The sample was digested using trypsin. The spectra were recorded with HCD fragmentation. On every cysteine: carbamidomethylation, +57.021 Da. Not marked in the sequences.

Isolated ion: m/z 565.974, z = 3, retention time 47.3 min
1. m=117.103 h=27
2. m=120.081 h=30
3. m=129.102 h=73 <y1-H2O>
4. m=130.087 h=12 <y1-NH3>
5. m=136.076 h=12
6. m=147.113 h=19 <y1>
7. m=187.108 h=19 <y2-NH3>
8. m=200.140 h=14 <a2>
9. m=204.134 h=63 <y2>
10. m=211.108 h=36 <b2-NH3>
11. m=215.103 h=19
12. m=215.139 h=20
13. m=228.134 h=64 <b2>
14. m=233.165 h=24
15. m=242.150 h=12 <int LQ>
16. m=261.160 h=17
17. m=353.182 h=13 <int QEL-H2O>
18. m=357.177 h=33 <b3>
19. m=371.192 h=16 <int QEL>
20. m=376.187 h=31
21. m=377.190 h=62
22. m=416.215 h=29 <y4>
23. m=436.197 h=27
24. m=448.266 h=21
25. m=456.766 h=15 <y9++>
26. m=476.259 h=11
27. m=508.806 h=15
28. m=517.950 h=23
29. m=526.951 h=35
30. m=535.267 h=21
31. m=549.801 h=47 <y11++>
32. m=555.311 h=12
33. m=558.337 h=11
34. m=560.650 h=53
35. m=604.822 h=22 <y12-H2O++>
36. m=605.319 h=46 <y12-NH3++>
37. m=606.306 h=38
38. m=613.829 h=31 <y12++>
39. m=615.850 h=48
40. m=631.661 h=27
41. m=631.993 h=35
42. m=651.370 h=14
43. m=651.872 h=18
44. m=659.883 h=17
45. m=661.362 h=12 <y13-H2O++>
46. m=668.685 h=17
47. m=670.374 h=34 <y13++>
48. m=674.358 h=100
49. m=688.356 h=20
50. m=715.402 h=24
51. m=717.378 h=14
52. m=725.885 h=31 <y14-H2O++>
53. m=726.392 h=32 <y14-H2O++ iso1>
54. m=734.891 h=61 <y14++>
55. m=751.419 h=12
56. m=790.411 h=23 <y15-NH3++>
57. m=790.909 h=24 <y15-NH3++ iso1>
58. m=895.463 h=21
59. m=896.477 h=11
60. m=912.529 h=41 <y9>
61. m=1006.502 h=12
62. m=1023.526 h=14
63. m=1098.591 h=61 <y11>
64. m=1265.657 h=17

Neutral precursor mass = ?
From (m/z − 1.00728) × 3 we get 1694.900 Da.

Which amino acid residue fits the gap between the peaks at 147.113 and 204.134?
Taking the difference yields 57.021, in agreement with glycine (G), residue mass 57.021.

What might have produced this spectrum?
VQELQGEGGIRLPN[Deamidated]GK (prob. 0.99)